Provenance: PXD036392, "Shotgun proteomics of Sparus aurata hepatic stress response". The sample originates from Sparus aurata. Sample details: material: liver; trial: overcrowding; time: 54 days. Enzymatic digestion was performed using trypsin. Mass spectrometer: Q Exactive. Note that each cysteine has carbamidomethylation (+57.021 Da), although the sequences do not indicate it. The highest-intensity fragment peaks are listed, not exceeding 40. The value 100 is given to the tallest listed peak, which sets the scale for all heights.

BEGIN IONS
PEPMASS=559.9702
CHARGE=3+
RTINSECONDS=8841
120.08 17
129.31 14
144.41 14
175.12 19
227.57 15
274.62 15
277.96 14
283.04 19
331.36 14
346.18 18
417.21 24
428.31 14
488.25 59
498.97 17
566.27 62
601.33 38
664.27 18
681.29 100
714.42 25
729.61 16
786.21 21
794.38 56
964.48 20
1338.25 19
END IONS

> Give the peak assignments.
175.12 [y1 +R], 566.27 [y4 +NYN], 681.29 [y5 +D], 794.38 [y6 +L], 964.48 [y8 +AV], 346.18 [b3 +PTF], 417.21 [b4 +A], 488.25 [b5 +A], 601.33 [b6 +L], 714.42 [b7 +L], 664.27 [y5-17], 120.08 [imm. F]

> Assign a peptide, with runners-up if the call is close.
PTFAALLAVLDNYNR (very high, 99%)

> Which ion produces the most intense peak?
The peak at m/z 681.29 is y5: the last 5 residues (DNYNR), charge 1+.

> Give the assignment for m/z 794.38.
m/z: 794.38 | Ion: y6 | Description: the last 6 residues (LDNYNR), charge 1+